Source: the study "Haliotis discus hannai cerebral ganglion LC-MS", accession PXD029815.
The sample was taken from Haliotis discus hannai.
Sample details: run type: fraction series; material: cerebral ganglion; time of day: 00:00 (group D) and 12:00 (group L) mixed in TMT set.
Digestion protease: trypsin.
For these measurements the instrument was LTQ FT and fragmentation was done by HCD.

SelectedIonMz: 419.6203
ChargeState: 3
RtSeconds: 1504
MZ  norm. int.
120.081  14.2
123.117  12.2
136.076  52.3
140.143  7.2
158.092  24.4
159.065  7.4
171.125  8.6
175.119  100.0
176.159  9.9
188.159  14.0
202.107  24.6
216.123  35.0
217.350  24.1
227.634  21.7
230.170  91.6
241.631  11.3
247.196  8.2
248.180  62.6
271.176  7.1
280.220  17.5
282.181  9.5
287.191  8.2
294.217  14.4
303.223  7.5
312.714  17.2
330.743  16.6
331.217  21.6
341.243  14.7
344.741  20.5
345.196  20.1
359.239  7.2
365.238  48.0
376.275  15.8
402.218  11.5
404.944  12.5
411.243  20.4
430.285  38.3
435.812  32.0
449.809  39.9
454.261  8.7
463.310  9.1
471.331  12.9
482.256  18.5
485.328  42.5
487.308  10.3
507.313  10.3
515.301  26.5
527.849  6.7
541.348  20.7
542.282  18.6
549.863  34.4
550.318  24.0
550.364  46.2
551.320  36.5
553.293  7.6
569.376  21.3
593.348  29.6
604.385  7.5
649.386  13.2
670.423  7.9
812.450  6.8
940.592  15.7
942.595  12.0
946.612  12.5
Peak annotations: 175.119 [y1 +R] | 359.239 [y3 +AI] | 569.376 [y5 +PL] | 670.423 [y6 +T] | 294.217 [b1^2 +[TMT6plex]-K[TMT6plex]] | 344.741 [b2^2 +T] | 449.809 [b4^2 +PL] | 485.328 [b5^2 +A] | 158.092 [y1-17] | 271.176 [y2-17] | 282.181 [PLA internal] | 230.170 [tag ion]
Suggested sequence: [TMT6plex]-K[TMT6plex]TPLAIR
Chance of being right: 95%
Mods: a TMT 6/10/11-plex tag on the N-terminus and a TMT 6/10/11-plex tag on K1
Molecular formula: C52[13C]8H107N13[15N]2O13
Error: +0.7 ppm
Matched intensity: 28%
Bond coverage: 5 of 6
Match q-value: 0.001
Residues whose order the peaks leave open: P3-L4